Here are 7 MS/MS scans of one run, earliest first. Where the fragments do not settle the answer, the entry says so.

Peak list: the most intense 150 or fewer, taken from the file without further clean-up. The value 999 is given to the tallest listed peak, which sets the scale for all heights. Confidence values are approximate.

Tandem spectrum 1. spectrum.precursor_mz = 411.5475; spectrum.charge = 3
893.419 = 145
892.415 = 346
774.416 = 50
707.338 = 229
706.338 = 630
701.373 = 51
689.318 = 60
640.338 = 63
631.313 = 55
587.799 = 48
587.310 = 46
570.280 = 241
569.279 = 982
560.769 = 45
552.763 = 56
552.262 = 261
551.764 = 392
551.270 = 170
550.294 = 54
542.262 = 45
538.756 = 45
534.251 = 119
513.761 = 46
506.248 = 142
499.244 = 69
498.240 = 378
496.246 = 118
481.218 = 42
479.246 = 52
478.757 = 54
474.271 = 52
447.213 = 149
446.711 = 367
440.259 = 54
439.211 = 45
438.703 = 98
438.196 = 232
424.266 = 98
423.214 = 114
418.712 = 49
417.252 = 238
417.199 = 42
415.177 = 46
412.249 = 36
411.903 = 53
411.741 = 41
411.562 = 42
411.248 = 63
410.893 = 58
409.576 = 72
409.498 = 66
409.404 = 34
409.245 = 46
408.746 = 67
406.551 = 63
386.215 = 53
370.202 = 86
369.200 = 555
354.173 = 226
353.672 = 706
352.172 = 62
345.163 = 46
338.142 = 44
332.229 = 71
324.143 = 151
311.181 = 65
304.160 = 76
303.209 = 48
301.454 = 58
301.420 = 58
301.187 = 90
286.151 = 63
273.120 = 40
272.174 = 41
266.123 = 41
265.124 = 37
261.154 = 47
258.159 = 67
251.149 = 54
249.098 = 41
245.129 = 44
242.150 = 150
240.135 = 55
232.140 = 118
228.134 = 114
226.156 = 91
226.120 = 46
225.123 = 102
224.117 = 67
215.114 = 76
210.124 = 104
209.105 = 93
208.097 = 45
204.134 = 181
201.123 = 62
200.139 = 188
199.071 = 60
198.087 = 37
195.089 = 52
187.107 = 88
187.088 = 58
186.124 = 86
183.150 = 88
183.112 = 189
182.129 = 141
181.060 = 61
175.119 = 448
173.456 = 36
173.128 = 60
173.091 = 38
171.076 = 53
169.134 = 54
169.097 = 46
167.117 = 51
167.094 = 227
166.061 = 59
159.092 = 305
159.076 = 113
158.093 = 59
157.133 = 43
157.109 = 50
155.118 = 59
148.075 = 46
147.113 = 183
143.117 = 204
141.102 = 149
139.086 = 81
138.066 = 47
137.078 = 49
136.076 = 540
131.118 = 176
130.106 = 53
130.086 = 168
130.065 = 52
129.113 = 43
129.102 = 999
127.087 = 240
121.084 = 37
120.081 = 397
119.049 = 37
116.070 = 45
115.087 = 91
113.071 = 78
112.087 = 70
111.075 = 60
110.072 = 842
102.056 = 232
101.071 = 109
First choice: IQVWHAEH[Carbamidomethyl]R - moderate
Explained peaks: imm. Q 101.071 | imm. E 102.056 | imm. H 110.072 | imm. H isotope 111.075 | imm. R-NH3 112.087 | imm. R 129.113 | y1-H2O 157.109 | y1-NH3 158.093 | imm. W 159.092 | y1 175.119 | int QV-CO 200.139 | int HA 209.105 | b2-NH3 225.123 | int QV 228.134 | b2 242.150 | int WH 324.143 | y5-NH3++ 345.163 | y2-NH3 352.172 | y5++ 353.672 | y5++ isotope 354.173 | y2 369.200 | y2 isotope 370.202 | int VWH 423.214 | y6-NH3++ 438.196 | y6++ 446.711 | y6++ isotope 447.213 | y3-NH3 481.218 | y7++ 496.246 | y3 498.240 | y3 isotope 499.244 | y4-H2O 551.270 | y8-NH3++ 551.764 | y8-NH3++ isotope 552.262 | y8-NH3++ 2nd isotope 552.763 | y4 569.279 | y4 isotope 570.280 | y5 706.338 | y5 isotope 707.338 | y6 892.415 | y6 isotope 893.419

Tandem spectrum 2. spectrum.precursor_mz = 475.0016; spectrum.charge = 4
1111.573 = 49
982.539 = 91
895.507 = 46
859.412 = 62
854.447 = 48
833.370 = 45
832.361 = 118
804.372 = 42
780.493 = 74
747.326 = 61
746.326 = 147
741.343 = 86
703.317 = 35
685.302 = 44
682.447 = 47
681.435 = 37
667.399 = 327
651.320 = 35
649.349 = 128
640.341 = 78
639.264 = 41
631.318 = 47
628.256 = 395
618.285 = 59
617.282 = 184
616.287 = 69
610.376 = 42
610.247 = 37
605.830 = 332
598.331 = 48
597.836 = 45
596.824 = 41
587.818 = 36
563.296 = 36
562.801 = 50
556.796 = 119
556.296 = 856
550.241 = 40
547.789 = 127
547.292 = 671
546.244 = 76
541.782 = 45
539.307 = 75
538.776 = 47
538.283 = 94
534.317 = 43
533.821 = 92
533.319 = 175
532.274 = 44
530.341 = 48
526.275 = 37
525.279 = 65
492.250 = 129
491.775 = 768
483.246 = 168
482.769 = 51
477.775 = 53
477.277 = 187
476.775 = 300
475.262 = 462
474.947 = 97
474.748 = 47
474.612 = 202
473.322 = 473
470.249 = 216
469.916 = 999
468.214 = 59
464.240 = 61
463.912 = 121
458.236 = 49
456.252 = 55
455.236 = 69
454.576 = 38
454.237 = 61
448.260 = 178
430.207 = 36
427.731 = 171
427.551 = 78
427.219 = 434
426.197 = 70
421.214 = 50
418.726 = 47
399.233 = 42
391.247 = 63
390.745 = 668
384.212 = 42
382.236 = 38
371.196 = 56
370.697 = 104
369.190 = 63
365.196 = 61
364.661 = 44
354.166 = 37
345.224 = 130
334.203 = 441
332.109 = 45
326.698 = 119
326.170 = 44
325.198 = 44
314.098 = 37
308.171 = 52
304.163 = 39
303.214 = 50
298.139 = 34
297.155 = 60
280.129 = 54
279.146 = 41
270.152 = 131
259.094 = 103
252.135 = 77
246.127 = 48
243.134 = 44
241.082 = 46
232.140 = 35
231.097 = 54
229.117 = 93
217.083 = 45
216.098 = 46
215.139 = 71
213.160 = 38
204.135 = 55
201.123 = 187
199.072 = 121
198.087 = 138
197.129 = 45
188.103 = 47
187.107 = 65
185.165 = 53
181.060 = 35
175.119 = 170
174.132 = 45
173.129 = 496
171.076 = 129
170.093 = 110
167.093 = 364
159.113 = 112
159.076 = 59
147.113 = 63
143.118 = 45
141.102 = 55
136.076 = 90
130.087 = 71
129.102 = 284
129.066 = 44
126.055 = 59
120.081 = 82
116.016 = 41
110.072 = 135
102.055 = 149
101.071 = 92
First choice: RLEGC[Carbamidomethyl]SEIVLTH[Carbamidomethyl]GGRR - very low
Explained peaks: imm. E 102.055 | imm. H 110.072 | y3+++ 130.087 | y1 175.119 | y6++ 370.697 | y6++ isotope 371.196 | b3 399.233 | y7-NH3++ 418.726 | b4 456.252 | y8++ 476.775 | y8++ isotope 477.277 | y8++ 2nd isotope 477.775 | y9++ 533.319 | y9++ isotope 533.821 | y9++ 2nd isotope 534.317 | y10++ 597.836 | b5 616.287 | b6-H2O 685.302 | b6 703.317 | a7 804.372 | b7 832.361 | b7 isotope 833.370

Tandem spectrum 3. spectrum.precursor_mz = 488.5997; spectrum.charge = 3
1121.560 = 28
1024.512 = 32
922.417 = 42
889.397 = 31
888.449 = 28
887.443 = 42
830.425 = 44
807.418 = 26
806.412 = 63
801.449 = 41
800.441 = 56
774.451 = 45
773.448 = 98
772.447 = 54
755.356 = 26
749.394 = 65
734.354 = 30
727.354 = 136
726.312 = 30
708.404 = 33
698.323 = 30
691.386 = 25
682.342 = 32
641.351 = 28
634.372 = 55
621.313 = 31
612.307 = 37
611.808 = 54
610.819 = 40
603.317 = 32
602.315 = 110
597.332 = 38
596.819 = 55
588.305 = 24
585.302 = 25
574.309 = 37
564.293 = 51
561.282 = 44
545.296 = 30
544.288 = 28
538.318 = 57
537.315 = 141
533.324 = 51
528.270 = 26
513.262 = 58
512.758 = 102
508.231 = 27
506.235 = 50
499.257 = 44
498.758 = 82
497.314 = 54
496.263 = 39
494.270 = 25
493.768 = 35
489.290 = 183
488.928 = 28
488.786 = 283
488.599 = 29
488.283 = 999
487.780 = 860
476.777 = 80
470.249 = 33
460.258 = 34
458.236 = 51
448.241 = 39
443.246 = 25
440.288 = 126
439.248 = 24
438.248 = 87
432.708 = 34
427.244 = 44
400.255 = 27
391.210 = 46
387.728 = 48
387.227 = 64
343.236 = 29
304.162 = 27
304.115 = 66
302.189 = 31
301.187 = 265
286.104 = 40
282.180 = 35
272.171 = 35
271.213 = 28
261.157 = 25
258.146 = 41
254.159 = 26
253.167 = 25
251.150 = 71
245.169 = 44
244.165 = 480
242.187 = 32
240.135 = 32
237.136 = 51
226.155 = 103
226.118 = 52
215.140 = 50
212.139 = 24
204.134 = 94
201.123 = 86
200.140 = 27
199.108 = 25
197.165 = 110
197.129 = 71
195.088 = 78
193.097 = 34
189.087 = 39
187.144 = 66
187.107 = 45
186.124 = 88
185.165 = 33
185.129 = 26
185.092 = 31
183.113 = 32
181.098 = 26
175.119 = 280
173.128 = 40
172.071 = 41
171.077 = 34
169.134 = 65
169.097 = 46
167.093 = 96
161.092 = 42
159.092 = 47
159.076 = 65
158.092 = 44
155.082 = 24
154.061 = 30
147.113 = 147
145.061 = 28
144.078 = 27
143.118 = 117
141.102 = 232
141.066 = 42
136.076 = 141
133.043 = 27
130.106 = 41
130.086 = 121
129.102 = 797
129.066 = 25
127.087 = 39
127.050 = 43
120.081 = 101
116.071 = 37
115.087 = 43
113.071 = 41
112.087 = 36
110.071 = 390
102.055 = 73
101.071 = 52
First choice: KITSD[Carbamidomethyl]LDGHPVPK - low
Explained peaks: imm. H 110.071 | y1-H2O 129.102 | y1-NH3 130.086 | y1-H2O isotope 130.106 | y1 147.113 | y2-H2O 226.155 | b2 242.187 | y2 244.165 | y2 isotope 245.169 | b3 343.236 | int GHPV 391.210 | y4 440.288 | precursor+++ 488.599 | b9++ 512.758 | b9++ isotope 513.262 | b10++ 561.282 | b5 602.315 | b5 isotope 603.317 | b11++ 610.819 | y11++ 611.808 | y11++ isotope 612.307 | y6 634.372 | y7 749.394 | b7 830.425 | b8 887.443 | b8 isotope 888.449 | b9 1024.512 | b10 1121.560

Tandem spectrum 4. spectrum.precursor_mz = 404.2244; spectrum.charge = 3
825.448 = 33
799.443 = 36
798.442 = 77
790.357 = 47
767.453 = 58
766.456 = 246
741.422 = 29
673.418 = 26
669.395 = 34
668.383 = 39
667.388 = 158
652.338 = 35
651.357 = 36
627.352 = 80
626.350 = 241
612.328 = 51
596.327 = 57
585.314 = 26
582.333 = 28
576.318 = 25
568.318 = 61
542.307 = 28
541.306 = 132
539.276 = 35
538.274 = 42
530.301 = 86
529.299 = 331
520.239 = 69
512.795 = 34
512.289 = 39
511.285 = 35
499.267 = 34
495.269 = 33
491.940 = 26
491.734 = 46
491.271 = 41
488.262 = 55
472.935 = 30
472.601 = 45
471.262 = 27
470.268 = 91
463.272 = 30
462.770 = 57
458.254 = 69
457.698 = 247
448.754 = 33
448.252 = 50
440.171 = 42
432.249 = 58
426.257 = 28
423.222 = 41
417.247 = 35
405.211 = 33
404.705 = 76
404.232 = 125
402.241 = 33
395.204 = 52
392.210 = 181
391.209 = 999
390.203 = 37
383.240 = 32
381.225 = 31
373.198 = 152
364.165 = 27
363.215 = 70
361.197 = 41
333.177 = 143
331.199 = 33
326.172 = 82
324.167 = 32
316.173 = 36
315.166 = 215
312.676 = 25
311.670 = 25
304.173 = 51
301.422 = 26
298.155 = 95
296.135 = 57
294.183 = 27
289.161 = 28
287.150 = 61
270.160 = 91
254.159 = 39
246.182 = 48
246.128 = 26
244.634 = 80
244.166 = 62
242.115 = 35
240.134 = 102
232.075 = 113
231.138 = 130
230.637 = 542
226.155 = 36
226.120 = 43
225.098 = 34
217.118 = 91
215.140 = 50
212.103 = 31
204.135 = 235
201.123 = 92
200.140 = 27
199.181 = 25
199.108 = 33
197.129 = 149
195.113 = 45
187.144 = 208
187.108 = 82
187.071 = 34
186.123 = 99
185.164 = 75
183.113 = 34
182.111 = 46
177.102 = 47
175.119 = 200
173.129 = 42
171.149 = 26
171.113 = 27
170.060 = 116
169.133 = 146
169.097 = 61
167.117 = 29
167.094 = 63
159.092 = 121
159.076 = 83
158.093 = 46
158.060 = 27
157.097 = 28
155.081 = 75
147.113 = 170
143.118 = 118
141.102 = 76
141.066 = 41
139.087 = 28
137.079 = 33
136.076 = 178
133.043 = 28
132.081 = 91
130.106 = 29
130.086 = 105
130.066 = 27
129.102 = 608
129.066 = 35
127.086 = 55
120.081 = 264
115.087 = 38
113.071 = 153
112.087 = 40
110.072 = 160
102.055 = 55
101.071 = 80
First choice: RFSPPPPVE[Carbamidomethyl]K - moderate
Explained peaks: imm. R-NH3 112.087 | imm. F 120.081 | y1-H2O 129.102 | y1-NH3 130.086 | y1-H2O isotope 130.106 | y1 147.113 | y2++ 167.094 | b4++ 244.634 | b2-NH3 287.150 | int PPV 294.183 | b2 304.173 | y2-H2O 315.166 | y2-H2O isotope 316.173 | y2 333.177 | a3 363.215 | b3-H2O 373.198 | b3 391.209 | b3 isotope 392.210 | y3 432.249 | b4 488.262 | y4-H2O 511.285 | y4 529.299 | y4 isotope 530.301 | b5 585.314 | y5 626.350 | y5 isotope 627.352

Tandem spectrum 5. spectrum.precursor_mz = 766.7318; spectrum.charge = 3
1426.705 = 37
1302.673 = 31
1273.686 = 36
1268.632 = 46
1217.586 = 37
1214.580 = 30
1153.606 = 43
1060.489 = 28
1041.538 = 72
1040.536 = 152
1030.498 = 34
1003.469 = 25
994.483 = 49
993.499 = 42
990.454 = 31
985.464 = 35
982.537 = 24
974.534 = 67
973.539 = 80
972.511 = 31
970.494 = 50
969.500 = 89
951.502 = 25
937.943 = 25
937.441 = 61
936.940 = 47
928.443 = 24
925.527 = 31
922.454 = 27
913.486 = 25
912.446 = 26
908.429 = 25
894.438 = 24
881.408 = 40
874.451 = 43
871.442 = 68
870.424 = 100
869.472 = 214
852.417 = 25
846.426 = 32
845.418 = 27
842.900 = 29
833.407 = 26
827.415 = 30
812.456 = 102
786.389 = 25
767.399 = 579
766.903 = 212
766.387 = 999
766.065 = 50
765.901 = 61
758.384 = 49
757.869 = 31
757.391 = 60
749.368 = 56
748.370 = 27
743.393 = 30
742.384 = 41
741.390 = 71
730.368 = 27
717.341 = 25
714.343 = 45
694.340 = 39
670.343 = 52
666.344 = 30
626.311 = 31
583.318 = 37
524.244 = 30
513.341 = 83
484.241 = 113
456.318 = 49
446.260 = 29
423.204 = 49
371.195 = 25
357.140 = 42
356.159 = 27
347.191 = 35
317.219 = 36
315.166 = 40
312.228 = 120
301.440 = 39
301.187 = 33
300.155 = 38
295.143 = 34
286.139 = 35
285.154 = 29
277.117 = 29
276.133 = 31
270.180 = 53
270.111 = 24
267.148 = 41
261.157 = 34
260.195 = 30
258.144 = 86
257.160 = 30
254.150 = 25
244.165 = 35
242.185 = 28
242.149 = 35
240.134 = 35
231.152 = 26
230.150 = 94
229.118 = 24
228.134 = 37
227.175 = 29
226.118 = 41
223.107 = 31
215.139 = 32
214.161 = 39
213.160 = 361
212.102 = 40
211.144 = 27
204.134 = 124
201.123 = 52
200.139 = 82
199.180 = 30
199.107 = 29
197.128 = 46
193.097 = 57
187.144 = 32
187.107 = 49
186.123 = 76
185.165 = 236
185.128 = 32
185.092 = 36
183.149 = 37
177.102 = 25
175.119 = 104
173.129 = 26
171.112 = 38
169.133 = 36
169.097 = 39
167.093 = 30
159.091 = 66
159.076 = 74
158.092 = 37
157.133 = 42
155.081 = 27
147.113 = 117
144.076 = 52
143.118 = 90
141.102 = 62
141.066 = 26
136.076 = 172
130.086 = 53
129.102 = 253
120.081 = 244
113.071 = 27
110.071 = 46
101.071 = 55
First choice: VLVIGMGNSGTDIAVEASHVAEK with an M+1 precursor - very high
Bond coverage: 18 of 22
Explained peaks: imm. H 110.071 | y1-H2O 129.102 | y1-NH3 130.086 | y1 147.113 | a2 185.165 | b2 213.160 | b2 isotope 214.161 | y2-H2O 258.144 | int VIG 270.180 | int DIA 300.155 | b3 312.228 | y3 347.191 | y7++ 371.195 | y4 446.260 | y5 583.318 | y12-NH3++ 626.311 | y6 670.343 | y7 741.390 | y15-H2O++ 748.370 | y15++ 757.391 | y17++ 842.900 | y8-H2O 852.417 | y8 870.424 | y18++ 908.429 | y19-NH3++ 928.443 | y19++ 936.940 | y19++ isotope 937.441 | y19++ 2nd isotope 937.943 | y9-H2O 951.502 | y9 969.500 | y20++ 993.499 | y10 1040.536 | y10 isotope 1041.538 | y11 1153.606 | y12 1268.632 | y14 1426.705

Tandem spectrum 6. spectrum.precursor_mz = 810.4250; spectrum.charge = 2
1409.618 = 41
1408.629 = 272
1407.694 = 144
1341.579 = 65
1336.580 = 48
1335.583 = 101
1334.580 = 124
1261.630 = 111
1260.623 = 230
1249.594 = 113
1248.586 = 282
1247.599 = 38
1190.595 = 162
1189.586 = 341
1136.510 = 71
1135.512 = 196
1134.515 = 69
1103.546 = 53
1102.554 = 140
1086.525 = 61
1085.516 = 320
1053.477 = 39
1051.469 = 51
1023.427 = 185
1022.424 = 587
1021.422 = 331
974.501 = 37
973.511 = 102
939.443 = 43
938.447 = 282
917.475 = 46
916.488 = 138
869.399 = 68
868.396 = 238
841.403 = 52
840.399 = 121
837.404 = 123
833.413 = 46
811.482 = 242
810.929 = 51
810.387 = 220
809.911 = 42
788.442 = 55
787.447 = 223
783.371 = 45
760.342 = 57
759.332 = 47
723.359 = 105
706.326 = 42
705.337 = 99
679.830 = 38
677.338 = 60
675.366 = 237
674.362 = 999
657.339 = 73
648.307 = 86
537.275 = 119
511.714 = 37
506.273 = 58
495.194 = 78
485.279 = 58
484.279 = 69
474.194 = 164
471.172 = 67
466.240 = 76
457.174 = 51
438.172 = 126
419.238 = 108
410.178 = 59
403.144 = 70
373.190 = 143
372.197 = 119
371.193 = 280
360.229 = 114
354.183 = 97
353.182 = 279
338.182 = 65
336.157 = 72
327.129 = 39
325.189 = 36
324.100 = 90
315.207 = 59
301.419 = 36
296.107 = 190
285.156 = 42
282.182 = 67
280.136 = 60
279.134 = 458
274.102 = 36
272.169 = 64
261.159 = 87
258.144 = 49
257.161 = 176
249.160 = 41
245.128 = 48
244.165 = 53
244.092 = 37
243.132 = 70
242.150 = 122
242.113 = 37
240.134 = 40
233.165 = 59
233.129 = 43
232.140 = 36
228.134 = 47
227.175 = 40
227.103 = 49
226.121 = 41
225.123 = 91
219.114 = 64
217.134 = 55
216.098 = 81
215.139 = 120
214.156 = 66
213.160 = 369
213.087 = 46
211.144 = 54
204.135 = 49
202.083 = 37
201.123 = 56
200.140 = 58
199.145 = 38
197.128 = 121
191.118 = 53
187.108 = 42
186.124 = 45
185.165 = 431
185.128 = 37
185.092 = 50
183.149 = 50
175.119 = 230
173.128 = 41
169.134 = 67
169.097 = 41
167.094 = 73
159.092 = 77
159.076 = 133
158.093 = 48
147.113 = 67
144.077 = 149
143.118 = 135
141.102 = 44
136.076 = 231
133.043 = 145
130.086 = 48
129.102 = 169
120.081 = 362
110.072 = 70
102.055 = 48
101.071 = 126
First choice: VLFASE[Carbamidomethyl]EIPASPFR - low; VLFASEE[Carbamidomethyl]IPASPFR - very low
The site of the modification is ambiguous.
Explained peaks (top candidate): imm. E 102.055 | imm. F 120.081 | y1-NH3 158.093 | y1 175.119 | a2 185.165 | b2 213.160 | int IPA 282.182 | int PASP 353.182 | int PASP isotope 354.183 | b3 360.229 | int SE[Carbamidomethyl]E 403.144 | y3 419.238 | y4 506.273 | y6-NH3 657.339 | y6 674.362 | y6 isotope 675.366 | y7 787.447 | b7 833.413 | y8 916.488 | y9 1102.554 | y10 1189.586 | y10 isotope 1190.595 | y11 1260.623 | y11 isotope 1261.630 | y12 1407.694

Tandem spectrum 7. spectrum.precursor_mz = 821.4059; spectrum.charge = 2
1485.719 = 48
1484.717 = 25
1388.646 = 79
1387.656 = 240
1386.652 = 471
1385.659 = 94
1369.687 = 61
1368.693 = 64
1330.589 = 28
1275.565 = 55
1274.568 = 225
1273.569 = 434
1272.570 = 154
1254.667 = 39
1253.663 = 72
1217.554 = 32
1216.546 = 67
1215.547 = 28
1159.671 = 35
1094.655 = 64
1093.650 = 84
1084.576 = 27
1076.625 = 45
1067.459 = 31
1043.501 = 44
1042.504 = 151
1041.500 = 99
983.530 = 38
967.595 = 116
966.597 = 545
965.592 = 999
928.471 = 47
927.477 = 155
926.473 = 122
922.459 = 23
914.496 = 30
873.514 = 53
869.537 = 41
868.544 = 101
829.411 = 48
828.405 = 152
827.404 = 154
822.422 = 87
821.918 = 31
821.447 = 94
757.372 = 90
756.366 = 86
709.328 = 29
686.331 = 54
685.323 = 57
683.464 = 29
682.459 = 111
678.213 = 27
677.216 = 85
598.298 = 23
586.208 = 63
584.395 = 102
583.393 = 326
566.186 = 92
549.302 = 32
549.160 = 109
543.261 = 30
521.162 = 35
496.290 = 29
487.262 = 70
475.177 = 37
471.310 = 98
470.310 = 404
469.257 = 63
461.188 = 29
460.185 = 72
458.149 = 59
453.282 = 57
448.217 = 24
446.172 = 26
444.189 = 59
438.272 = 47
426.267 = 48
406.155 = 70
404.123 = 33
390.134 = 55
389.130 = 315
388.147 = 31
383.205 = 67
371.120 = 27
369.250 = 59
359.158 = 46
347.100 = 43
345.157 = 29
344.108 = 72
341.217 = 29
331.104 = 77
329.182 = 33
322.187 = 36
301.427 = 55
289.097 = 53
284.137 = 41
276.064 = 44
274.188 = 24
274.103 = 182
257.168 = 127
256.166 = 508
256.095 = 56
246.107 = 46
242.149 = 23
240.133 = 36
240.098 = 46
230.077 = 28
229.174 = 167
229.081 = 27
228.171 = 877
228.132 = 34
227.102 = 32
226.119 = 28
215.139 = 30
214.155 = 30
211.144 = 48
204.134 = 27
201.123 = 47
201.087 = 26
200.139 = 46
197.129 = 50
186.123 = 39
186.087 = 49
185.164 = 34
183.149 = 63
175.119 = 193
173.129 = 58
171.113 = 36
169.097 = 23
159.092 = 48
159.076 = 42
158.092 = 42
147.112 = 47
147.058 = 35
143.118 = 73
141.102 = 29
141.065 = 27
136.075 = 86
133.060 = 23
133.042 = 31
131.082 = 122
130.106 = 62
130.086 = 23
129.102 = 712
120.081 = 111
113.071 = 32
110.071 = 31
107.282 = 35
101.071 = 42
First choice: [Carbamidomethyl]-TDDC[Carbamidomethyl]QPWVLPVVR - moderate; TD[Carbamidomethyl]DC[Carbamidomethyl]QPWVLPVVR - very low
The site of the modification is ambiguous.
Explained peaks (top candidate): imm. Q 101.071 | a1 131.082 | imm. C(cam) 133.042 | y1-NH3 158.092 | b1 159.076 | imm. W 159.092 | y1 175.119 | a2 246.107 | b2-H2O 256.095 | b2 274.103 | y2 274.188 | b3-H2O 371.120 | int PWV 383.205 | b3 389.130 | b3 isotope 390.134 | int DC[Carbamidomethyl]Q 404.123 | y4-NH3 453.282 | y4 470.310 | y4 isotope 471.310 | int PWVL 496.290 | a4 521.162 | b4 549.160 | y5 583.393 | y5 isotope 584.395 | b5 677.216 | b5 isotope 678.213 | y6 682.459 | y6 isotope 683.464 | y7 868.544 | y8 965.592 | y8 isotope 966.597 | y8 2nd isotope 967.595 | y9-NH3 1076.625 | y9 1093.650 | y9 isotope 1094.655

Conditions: Species of origin: Equus caballus. Embryo samples concentrated on 10K Amicon filters, short SDS-PAGE, in-gel reduction, alkylation, LysC and trypsin digestion; nano-LC on a 50 cm C18 EasySpray column coupled to a Q Exactive HF-X, data-dependent acquisition, MaxQuant analysis. Protein digestion was performed with trypsin. Fragmented using HCD.